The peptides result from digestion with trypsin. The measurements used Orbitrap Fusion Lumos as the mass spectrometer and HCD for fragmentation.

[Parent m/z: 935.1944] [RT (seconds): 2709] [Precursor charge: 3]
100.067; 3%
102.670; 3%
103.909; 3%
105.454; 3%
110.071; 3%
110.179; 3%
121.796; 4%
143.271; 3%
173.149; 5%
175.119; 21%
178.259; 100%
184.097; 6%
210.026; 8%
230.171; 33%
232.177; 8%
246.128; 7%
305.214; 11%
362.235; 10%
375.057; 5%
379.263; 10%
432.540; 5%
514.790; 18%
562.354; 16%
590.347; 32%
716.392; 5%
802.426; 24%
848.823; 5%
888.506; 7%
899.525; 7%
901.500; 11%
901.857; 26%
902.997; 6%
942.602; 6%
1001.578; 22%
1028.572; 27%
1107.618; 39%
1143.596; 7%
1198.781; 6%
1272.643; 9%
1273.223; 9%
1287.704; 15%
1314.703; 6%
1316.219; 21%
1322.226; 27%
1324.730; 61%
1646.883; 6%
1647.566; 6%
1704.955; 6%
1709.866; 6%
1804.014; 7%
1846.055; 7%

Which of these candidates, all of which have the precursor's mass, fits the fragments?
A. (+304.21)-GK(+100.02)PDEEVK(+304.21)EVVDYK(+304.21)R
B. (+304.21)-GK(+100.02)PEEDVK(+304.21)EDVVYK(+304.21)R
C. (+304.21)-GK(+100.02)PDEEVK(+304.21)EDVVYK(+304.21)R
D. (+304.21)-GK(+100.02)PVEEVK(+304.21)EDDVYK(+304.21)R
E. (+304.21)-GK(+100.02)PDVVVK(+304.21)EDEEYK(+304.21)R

Option E. Matched fragment ions of the b and y series: 6 for A, 4 for B, 6 for C, 5 for D and 15 for E.

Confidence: probable
Fragment annotation: 175.119 = y(1), 899.525 = y(4), 1028.572 = y(5), 514.790 = y(5)^2, 1143.596 = y(6), 1272.643 = y(7), 1704.955 = y(8), 1804.014 = y(9), 1001.578 = y(11)^2, 1107.618 = y(13)^2, 362.235 = b(1), 590.347 = b(2), 802.426 = b(4), 901.500 = b(5), 888.506 = b(10)^2, 562.354 = a(2), 305.214 = intact tag